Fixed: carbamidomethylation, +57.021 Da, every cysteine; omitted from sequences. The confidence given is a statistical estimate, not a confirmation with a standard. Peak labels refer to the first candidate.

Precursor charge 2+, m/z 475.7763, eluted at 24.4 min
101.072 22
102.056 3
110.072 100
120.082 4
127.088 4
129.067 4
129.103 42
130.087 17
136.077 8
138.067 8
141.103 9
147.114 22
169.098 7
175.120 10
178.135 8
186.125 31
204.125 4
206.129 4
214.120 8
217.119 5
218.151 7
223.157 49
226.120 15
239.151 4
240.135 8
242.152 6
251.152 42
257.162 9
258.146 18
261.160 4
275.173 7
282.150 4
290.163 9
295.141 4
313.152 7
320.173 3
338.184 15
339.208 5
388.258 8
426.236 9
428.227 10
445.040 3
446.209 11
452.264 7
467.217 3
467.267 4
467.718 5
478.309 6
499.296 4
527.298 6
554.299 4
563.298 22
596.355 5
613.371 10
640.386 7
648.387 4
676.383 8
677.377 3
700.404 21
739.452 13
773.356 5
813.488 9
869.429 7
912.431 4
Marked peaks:
ion	m/z
y1 +K	147.114
y2 +Q	275.173
y3 +L	388.258
y5 +PQ	613.371
y6 +S	700.404
y7 +L	813.488
b2 +HL	251.152
b3 +S	338.184
b5 +PQ	563.298
b5^2	282.150
b6 +L	676.383
y1-H2O	129.103
y1-NH3	130.087
y2-H2O	257.162
y2-NH3	258.146
y4-NH3	499.296
b3-H2O	320.173
a2	223.157
a6	648.387
parent-NH3^2	467.267
internal PQ	226.120
internal QL	242.152
internal SPQ-H2O	295.141
internal SPQ	313.152
internal PQL	339.208
internal LSPQ	426.236
immonium Q	101.072
immonium H	110.072
Best match: HLSPQLQK
Match confidence: 0.99
PTMs: none
Explained intensity: 66%
Cleavages seen: 6 of 7
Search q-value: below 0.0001
Protein match: DNA-directed RNA polymerase (RPO41, A0A1D8PCA4)
Protein's organism: Candida albicans
Neutral mass: 949.538 Da
Order not shown by the fragments: P4-Q5

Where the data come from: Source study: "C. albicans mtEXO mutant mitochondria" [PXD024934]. The sample was taken from Candida albicans. Conditions of this sample: material: isolated mitochondria; extract: FASP trypsin digest. Digestion: trypsin. The instrument was LTQ Orbitrap Elite, and the fragmentation method was HCD.